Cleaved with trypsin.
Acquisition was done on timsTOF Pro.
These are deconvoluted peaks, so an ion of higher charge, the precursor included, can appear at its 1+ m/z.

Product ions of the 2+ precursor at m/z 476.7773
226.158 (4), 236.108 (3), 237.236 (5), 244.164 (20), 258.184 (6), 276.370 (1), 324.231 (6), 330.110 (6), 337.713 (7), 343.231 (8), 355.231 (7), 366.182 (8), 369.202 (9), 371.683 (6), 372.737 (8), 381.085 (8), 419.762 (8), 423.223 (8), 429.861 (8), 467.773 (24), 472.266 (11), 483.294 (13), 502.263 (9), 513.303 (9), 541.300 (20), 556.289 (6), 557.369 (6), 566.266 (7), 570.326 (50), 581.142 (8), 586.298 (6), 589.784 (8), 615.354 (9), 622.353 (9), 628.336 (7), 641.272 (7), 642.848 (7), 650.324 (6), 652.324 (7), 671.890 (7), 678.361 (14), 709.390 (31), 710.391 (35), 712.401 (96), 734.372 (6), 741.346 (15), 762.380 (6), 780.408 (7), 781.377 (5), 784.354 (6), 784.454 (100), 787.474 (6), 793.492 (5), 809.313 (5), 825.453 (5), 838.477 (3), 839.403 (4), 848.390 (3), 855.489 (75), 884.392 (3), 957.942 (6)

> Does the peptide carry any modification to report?
Yes, list hydroxyisobutyrylation on K3.

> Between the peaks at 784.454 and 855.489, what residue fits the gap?
The difference is 71.035, which corresponds to alanine (A), residue mass 71.037.

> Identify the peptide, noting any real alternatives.
- PAK(+86.04)SAPAPK: probable

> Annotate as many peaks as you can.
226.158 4 n/a
236.108 3 n/a
237.236 5 n/a
244.164 20 y2
258.184 6 n/a
276.370 1 n/a
324.231 6 n/a
330.110 6 n/a
337.713 7 n/a
343.231 8 n/a
355.231 7 a3
366.182 8 n/a
369.202 9 n/a
371.683 6 n/a
372.737 8 n/a
381.085 8 n/a
419.762 8 n/a
423.223 8 n/a
429.861 8 n/a
467.773 24 precursor-18^2+
472.266 11 n/a
483.294 13 y5
502.263 9 n/a
513.303 9 a5
541.300 20 b5
556.289 6 n/a
557.369 6 n/a
566.266 7 n/a
570.326 50 y6
581.142 8 n/a
586.298 6 n/a
589.784 8 n/a
615.354 9 n/a
622.353 9 n/a
628.336 7 n/a
641.272 7 n/a
642.848 7 n/a
650.324 6 n/a
652.324 7 n/a
671.890 7 n/a
678.361 14 n/a
709.390 31 b7
710.391 35 n/a
712.401 96 n/a
734.372 6 n/a
741.346 15 n/a
762.380 6 n/a
780.408 7 n/a
781.377 5 n/a
784.354 6 n/a
784.454 100 y7
787.474 6 n/a
793.492 5 n/a
809.313 5 n/a
825.453 5 n/a
838.477 3 n/a
839.403 4 n/a
848.390 3 n/a
855.489 75 y8
884.392 3 n/a
957.942 6 n/a

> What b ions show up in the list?
b5 and b7.

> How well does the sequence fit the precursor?
Calculation gives m/z 476.7767, hence an error of +1.2 ppm.

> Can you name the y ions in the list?
y2, y5, y6, y7 and y8.